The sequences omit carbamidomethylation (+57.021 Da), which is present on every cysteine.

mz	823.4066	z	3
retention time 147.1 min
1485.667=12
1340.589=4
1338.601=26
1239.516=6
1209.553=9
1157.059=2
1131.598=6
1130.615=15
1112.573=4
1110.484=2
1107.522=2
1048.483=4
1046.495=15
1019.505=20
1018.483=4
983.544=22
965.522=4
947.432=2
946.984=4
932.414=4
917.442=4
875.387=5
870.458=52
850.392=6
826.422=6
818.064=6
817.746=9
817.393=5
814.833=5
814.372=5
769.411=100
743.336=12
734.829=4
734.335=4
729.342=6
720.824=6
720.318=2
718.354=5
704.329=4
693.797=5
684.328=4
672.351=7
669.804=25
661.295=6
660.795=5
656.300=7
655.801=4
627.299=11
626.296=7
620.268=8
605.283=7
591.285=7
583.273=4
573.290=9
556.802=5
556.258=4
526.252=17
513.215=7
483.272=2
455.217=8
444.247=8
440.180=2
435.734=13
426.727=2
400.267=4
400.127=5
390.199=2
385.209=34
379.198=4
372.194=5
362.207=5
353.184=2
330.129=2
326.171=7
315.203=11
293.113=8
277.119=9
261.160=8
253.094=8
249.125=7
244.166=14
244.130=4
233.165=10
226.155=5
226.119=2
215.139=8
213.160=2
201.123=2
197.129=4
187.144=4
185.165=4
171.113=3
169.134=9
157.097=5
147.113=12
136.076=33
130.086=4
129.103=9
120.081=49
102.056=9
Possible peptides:
1. VGSYGPRAEEYEFLTPVEEAPK - 99%
Modified residues: none
Formula: C112H166N26O37
Precursor mass error: +2.9 ppm
Share of listed intensity explained: 74%
Bond coverage: 15 of 21
Protein match: Rho GDP-dissociation inhibitor 1 (ARHGDIA, P52565)
Protein positions: 146-167
Organism: Homo sapiens
Identified fragments:
m/z 769.411: y7
m/z 870.458: y8
m/z 120.081: imm(F)
m/z 385.209: y7++
m/z 136.076: imm(Y)
m/z 1338.601: b12
m/z 669.804: b12++
m/z 983.544: y9
m/z 526.252: int PVEEA
m/z 1130.615: y10
m/z 1046.495: b10
m/z 244.166: y2
m/z 435.734: y8++
m/z 147.113: y1
m/z 743.336: b13++
m/z 1485.667: b13
m/z 315.203: y3
m/z 233.165: int FL-CO
m/z 573.290: y5
m/z 129.103: a2
m/z 277.119: int EF
m/z 169.134: int PV-CO
m/z 1209.553: b11
m/z 102.056: imm(E)
m/z 215.139: int LT
m/z 444.247: y4
m/z 261.160: int FL
m/z 293.113: int EY
m/z 455.217: int PVEE
m/z 249.125: int EF-CO
m/z 672.351: y6
m/z 605.283: b11++
m/z 326.171: int PVE
m/z 661.295: b12-NH3++
m/z 157.097: b2
m/z 660.795: b12-H2O++
m/z 226.155: y2-H2O
m/z 556.802: y10-H2O++
m/z 362.207: int FLT
m/z 817.393: prec-H2O+++
m/z 187.144: int LT-CO
m/z 556.258: y5-NH3
m/z 244.130: b3
m/z 734.829: b13-NH3++
m/z 965.522: y9-H2O
m/z 734.335: b13-H2O++
m/z 917.442: b9
m/z 197.129: int PV
m/z 130.086: y1-NH3
m/z 330.129: int AEE
m/z 440.180: int YEF
m/z 226.119: b3-H2O
m/z 483.272: y9-H2O++
m/z 426.727: y8-H2O++

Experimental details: Material from Homo sapiens was analysed. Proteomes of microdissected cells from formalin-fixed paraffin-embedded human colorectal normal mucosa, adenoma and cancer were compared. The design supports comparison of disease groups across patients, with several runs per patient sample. Sample details: material: colorectal tissue, microdissected cells (FFPE); clinical group: adenoma. Peptides were fragmented with HCD.